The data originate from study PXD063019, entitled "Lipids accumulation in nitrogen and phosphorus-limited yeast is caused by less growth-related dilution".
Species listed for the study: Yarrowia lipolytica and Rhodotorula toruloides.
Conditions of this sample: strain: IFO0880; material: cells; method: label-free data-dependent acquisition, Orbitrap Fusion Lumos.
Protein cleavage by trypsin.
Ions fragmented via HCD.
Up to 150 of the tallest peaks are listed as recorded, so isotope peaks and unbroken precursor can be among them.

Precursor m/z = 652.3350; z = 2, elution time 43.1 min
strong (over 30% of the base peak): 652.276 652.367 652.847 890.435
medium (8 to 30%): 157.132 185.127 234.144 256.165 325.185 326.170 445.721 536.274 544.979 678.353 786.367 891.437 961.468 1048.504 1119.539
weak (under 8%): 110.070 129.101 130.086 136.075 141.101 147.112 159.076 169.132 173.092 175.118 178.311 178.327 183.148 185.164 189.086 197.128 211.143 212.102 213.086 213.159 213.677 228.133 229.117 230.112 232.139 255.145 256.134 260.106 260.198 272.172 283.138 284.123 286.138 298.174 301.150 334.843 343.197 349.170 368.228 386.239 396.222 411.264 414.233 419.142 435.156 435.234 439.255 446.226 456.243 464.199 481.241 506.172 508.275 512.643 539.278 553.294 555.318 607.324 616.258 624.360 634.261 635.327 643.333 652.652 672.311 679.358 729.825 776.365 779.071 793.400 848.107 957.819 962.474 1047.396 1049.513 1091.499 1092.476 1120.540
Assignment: ALASAPDAATYPR (confidence 99%)
Mods: none
Calculated monoisotopic mass: 1302.6568 Da
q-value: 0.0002
Measured neutral mass: 1302.655 Da
Peak identities: y1 +R = 175.118; y2 +P = 272.172; y3 +Y = 435.234; y4 +T = 536.274; y5 +A = 607.324; y6 +A = 678.353; y8 +PD = 890.435; y8^2 = 445.721; y9 +A = 961.468; y9^2 = 481.241; y10 +S = 1048.504; y11 +A = 1119.539; b2 +AL = 185.127; b3 +A = 256.165; b4 +S = 343.197; b5 +A = 414.233; y2-NH3 = 255.145; y7-NH3 = 776.365; b4-H2O = 325.185; b5-H2O = 396.222; a2 = 157.132; a5 = 386.239; precursor-H2O^2 = 643.333; internal AS = 159.076; internal AT = 173.092; internal ASA-H2O = 212.102; internal PD = 213.086; internal ASA = 230.112; internal APD = 284.123; Y immonium = 136.075; y8^2+i = 446.226; y6+i = 679.358; y8+i = 891.437; y9+i = 962.474; y10+i = 1049.513; y11+i = 1120.540